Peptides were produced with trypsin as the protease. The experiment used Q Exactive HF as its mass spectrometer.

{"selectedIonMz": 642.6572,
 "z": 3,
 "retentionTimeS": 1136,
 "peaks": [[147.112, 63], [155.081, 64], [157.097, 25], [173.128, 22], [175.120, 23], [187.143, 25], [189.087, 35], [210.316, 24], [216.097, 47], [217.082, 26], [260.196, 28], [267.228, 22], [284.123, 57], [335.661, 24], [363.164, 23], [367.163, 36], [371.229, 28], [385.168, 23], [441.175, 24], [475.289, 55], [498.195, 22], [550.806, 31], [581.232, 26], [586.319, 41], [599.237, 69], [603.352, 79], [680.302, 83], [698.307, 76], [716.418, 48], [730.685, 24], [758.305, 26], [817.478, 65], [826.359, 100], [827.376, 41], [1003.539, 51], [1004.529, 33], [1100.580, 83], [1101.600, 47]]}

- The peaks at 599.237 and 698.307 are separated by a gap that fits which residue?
  The separation is 99.070, consistent with valine (V) at residue mass 99.068.

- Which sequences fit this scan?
  #1 TSDHGTVQPGETIQSQIK, probability 99%

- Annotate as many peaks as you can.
  147.112 y1
260.196 y2
475.289 y4
603.352 y5
716.418 y6
817.478 y7
1003.539 y9
1100.580 y10
550.806 y10++
189.087 b2
441.175 b4
498.195 b5
599.237 b6
698.307 b7
826.359 b8
371.229 y3-NH3
586.319 y5-NH3
581.232 b6-H2O
680.302 b7-H2O
155.081 int(PG)
216.097 int(QS)
284.123 int(PGE)
385.168 int(PGET)

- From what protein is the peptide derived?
  Protein-glutamine gamma-glutamyltransferase 4 (TGM4, P49221), residues 634 to 651.

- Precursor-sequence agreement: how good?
  Referenced to the computed m/z of 642.6570, the error is +0.4 ppm.